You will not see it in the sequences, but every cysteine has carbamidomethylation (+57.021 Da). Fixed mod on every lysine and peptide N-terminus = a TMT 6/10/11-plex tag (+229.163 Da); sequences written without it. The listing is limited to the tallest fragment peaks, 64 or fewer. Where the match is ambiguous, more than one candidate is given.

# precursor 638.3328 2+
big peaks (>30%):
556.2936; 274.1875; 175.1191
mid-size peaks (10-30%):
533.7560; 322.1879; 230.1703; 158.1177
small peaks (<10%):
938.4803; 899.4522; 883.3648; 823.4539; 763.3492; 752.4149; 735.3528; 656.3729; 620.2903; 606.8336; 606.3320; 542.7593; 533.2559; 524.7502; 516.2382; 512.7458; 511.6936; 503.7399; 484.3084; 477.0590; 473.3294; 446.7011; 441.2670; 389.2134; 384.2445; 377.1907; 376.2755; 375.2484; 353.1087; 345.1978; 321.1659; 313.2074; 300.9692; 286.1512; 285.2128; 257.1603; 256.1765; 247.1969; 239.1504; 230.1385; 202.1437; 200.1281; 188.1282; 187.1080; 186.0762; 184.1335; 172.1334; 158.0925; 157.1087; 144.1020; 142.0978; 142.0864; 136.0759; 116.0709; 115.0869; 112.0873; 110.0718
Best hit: M(ox)AGDPVAN(deam)VR
How sure: 99%
Modified residues: oxidation on M1 and deamidation on N8
Precursor error: +1.5 ppm
Source protein: Serine/threonine-protein phosphatase 2A 65 kDa regulatory subunit A alpha isoform (Ppp2r1a, Q76MZ3)
Residues: 528-537
Residues the ladder does not order: A2-D4, P5-A7
What each peak is: {"y2": 274.1875, "b4-CH4SO": 556.2936, "y1": 175.1191, "whole tag": 230.1703, "y6": 656.3729, "b8-CH4SO": 938.4803, "y1-NH3": 158.0925, "b4": 620.2903, "y2-NH3": 257.1603, "b6-CH4SO": 752.4149, "Imm-R-NH3": 112.0873, "b3-CH4SO": 441.2670, "b2-CH4SO": 384.2445, "y3": 389.2134, "parent-CH4SO++": 606.3320, "b7-CH4SO": 823.4539, "y1-H2O": 157.1087, "y2-H2O": 256.1765, "y9": 899.4522}

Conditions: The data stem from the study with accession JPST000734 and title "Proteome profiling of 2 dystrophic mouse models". Source organism: Mus musculus. Digestion enzyme: trypsin. Mass spectrometer Q Exactive, fragmentation HCD.